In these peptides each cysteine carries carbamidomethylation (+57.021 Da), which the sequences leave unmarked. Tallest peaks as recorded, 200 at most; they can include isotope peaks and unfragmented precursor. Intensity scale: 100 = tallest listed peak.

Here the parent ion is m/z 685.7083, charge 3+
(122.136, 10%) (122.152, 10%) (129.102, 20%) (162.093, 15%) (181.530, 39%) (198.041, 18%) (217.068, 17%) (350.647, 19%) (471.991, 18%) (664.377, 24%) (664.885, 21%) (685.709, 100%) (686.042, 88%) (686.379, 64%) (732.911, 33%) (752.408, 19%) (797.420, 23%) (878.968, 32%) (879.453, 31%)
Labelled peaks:
y12++: 664.377
y12++ isotope: 664.885
prec+++: 685.709
prec+++ isotope: 686.042
prec+++ 2nd isotope: 686.379
y13++: 732.911
y14++: 797.420
y15++: 878.968
Possible peptides:
1) LGKYEHSISVRPQQLSGR - 60%
Observed mass: 2054.103 Da

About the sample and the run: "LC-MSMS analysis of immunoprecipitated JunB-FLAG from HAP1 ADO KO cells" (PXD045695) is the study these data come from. Origin (species): Homo sapiens. Peptides were generated by digestion with trypsin. Run on Orbitrap Eclipse, fragmented with HCD.